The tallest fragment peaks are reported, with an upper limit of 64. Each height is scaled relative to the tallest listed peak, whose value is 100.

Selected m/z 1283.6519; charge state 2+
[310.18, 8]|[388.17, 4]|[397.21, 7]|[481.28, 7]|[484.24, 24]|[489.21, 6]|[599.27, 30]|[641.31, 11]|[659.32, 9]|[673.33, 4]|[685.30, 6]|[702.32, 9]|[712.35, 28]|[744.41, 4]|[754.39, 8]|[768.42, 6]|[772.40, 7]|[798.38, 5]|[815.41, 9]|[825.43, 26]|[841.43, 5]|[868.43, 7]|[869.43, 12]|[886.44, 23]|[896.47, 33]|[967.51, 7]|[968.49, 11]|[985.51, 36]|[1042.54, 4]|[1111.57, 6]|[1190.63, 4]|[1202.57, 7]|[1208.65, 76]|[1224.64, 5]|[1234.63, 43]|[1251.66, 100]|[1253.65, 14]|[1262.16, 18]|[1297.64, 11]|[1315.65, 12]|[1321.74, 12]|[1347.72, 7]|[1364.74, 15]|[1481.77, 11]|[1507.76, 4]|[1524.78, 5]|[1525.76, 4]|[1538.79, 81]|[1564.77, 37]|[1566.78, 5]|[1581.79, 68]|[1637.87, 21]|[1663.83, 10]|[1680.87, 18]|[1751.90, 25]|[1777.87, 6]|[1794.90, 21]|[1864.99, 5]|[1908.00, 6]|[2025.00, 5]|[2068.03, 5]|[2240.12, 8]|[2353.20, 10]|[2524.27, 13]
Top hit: VALGGTC[Carbamidomethyl]LNVGC[Carbamidomethyl]IPSK[Carbamyl]ALLDSSYK, 0.90
Elemental formula: C110H184N30O36S2
Calculated mass: 2565.2931 Da
Error: -1.5 ppm
Cleavages seen: 15 of 23
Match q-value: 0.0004
Protein: Dihydrolipoyl dehydrogenase (lpdG, Q9I3D1)
Organism: Pseudomonas aeruginosa
Neutral mass: 2565.289 Da
Order taken from the database: V1-T6, P14-K16, Y23-K24
Fragment assignments: {"y2": 310.18, "C[Carbamidomethyl]LN internal": 388.17, "y3": 397.21, "b6-H2O": 481.28, "y4": 484.24, "TC[Carbamidomethyl]LN internal": 489.21, "y5": 599.27, "b7-H2O": 641.31, "b7": 659.32, "y6": 712.35, "a8": 744.41, "b8-H2O": 754.39, "b8": 772.40, "y7": 825.43, "b9-H2O": 868.43, "b9-NH3": 869.43, "b9": 886.44, "y8": 896.47, "b10-H2O": 967.51, "b10-NH3": 968.49, "b10": 985.51, "b11": 1042.54, "b12": 1202.57, "y11-NH3": 1234.63, "y11": 1251.66, "b13-H2O": 1297.64, "b13": 1315.65, "y12-NH3": 1347.72, "y12": 1364.74, "y13-NH3": 1507.76, "y13": 1524.78, "y14-NH3": 1564.77, "y14": 1581.79, "y15-NH3": 1663.83, "y15": 1680.87, "y16-NH3": 1777.87, "y16": 1794.90, "y17": 1908.00, "y18": 2068.03, "b22-NH3": 2240.12}

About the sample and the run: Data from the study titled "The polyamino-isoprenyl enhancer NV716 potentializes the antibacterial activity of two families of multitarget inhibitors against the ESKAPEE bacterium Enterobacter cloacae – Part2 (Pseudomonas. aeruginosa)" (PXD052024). The sample originates from Pseudomonas aeruginosa BWHPSA046. Experimental condition: strain: PAO1; material: total cell lysate; extract: streptavidin enrichment of desthiobiotin-clicked proteins. The proteins underwent trypsin digestion. Data acquired on Q Exactive Plus. Peaks come from MaxQuant's processed lists, in which most multiply charged fragments are given as 1+.